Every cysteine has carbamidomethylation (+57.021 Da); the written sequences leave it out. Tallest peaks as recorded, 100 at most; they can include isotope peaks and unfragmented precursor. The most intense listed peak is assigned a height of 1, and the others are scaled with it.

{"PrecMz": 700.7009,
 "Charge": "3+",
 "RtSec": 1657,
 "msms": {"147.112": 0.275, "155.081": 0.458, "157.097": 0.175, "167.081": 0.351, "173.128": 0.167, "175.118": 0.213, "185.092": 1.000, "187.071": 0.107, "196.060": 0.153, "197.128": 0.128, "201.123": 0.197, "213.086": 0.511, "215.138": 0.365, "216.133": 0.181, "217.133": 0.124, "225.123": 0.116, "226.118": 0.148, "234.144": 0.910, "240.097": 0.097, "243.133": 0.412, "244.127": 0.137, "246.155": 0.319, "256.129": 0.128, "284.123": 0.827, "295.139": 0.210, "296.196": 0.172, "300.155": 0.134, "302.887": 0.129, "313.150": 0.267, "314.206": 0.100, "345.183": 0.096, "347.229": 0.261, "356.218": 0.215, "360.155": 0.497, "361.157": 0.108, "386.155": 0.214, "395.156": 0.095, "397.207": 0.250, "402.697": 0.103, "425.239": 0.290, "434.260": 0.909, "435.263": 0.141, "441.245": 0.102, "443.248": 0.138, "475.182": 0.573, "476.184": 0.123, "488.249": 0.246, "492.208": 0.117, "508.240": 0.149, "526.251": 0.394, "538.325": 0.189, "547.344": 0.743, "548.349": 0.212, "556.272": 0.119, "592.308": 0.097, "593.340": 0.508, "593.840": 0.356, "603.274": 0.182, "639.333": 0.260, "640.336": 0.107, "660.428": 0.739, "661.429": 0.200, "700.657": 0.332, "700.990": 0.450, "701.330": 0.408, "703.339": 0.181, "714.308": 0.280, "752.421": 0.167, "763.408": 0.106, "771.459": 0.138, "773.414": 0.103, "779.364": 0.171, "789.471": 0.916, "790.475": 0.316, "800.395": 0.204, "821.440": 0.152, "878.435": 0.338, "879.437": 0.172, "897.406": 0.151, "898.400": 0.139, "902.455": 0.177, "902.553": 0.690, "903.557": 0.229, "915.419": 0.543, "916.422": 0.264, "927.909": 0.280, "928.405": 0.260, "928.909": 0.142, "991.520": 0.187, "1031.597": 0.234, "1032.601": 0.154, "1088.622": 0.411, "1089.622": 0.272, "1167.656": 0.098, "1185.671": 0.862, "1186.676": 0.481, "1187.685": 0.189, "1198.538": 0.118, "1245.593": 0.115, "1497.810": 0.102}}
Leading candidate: DPFDKPSQPGELEILSISK 99%
Modified residues: none
Precursor mass error: +1.1 ppm
Matched intensity: 72%
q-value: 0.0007
Neutral mass: 2099.081 Da
Order not fixed by the main ion series: D1-P2, P6-Q8
Identified fragments: 147.112 y1, 155.081 internal PG, 173.128 internal LS-CO, 185.092 a2, 187.071 internal GE, 201.123 internal LS, 213.086 b2, 215.138 internal EL-CO, 216.133 y2-H2O, 225.123 internal EL-H2O, 226.118 internal QP, 234.144 y2, 243.133 internal EL, 244.127 internal DK, 284.123 internal PGE, 295.139 internal PSQ-H2O, 296.196 internal ILS-H2O, 300.155 internal GEL, 313.150 internal PSQ, 314.206 internal ILS, 347.229 y3, 356.218 internal LEI, 360.155 b3, 361.157 b3+i, 397.207 internal PGEL, 434.260 y4, 435.263 y4+i, 441.245 internal KPSQ, 443.248 internal EILS, 475.182 b4, 476.184 b4+i, 488.249 internal PFDK, 526.251 b10-H2O^2, 547.344 y5, 548.349 y5+i, 593.340 y11^2, 593.840 y11^2+i, 603.274 b5, 639.333 internal PGELEI, 640.336 internal PGELEI+i, 660.428 y6, 661.429 y6+i, 771.459 y7-H2O, 789.471 y7, 790.475 y7+i, 897.406 b8-H2O, 902.553 y8, 903.557 y8+i, 915.419 b8, 916.422 b8+i, 1031.597 y9, 1032.601 y9+i, 1088.622 y10, 1089.622 y10+i, 1167.656 y11-H2O, 1185.671 y11, 1186.676 y11+i, 1187.685 y11+2i, 1198.538 b11, 1497.810 y14

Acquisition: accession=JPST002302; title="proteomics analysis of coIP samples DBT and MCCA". The material is from Mus musculus. The sample: treatment: anti-MCCA antibody pull-down. The digest was prepared with trypsin. Spectra were acquired by HCD fragmentation; the instrument was Q Exactive.